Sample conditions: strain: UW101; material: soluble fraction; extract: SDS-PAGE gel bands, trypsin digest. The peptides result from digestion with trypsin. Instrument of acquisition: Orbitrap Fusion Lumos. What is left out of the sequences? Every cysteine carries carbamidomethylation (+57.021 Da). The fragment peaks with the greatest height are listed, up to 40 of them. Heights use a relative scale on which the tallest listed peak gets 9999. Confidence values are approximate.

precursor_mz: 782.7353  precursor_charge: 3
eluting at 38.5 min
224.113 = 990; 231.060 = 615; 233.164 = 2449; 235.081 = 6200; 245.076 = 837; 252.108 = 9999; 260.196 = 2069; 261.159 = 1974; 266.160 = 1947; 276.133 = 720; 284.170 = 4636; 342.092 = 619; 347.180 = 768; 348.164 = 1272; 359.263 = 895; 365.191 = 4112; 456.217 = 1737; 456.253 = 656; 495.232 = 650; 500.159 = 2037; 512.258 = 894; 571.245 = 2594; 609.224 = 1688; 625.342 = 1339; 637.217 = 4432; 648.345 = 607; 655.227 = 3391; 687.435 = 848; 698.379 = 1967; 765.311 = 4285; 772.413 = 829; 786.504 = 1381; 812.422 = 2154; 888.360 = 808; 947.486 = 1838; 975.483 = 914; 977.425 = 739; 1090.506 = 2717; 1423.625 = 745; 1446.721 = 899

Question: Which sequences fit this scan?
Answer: NHIFLFQCFDTHVQSIVLK
Probability correct: 99%
Alternative assignments: n/a

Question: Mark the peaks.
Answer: y2+ +LK (260.20), y3+ +V (359.26), y6+ +QSI (687.44), y7+ +V (786.50), y12+ (1446.72), b2+ +NH (252.11), b3+ +I (365.19), b4+ +F (512.26), b5+ +L (625.34), b6+ +F (772.41), b2-NH3+ (235.08), b3-H2O+ (347.18), b3-NH3+ (348.16), b4-NH3+ (495.23), a2+ (224.11), int(IF-CO) (233.16), int(IF) (261.16), int(FQ) (276.13)